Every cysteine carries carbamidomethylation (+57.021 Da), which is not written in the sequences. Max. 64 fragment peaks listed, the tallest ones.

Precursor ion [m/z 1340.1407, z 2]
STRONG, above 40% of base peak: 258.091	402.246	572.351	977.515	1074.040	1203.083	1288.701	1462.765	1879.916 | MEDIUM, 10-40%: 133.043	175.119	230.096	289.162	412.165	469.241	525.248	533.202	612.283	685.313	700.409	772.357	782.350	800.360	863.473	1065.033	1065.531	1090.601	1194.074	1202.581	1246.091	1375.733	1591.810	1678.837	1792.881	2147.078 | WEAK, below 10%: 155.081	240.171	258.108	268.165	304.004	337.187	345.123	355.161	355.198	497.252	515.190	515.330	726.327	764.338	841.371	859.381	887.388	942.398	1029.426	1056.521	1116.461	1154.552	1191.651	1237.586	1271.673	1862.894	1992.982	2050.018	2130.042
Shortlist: {"STSPCPGISNSESSPTLNYQGILNR": "confident, 99%"}
Calculated monoisotopic mass: 2678.2606 Da
Share of listed intensity explained: 91%
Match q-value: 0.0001
Protein's organism: Homo sapiens
Precursor neutral mass: 2678.267 Da
Peaks accounted for: immonium C(cam) 133.043 | internal PG 155.081 | y1 175.119 | internal PC-CO 230.096 | internal PC 258.091 | b3-H2O 258.108 | internal PGI 268.165 | y2 289.162 | internal SPC 345.123 | b4-H2O 355.161 | internal PGIS 355.198 | y3 402.246 | internal PCPG 412.165 | internal PGISN 469.241 | b5-H2O 515.190 | y4 515.330 | internal PCPGI 525.248 | b5 533.202 | y5 572.351 | internal PCPGIS 612.283 | y6 700.409 | b8-H2O 782.350 | b8 800.360 | y7 863.473 | b9 887.388 | y8 977.515 | y20-H2O²⁺ 1065.033 | y20-NH3²⁺ 1065.531 | y20²⁺ 1074.040 | y9 1090.601 | y10 1191.651 | y22-NH3²⁺ 1194.074 | y22²⁺ 1202.581 | y22²⁺ M+1 1203.083 | y23-NH3²⁺ 1237.586 | y23²⁺ 1246.091 | y11-NH3 1271.673 | y11 1288.701 | y12 1375.733 | y13 1462.765 | y14 1591.810 | y15 1678.837 | y16 1792.881 | y17-NH3 1862.894 | y17 1879.916 | y18 1992.982 | y19 2050.018 | y20-NH3 2130.042 | y20 2147.078

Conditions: Sample origin: Homo sapiens. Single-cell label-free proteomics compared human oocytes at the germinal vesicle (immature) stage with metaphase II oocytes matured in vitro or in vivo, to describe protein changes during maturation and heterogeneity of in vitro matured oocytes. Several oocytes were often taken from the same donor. Experimental condition: material: oocyte (single cell); time: germinal vesicle stage; treatment: none (immature). The proteins had been digested by trypsin. These are HCD spectra acquired on Q Exactive HF.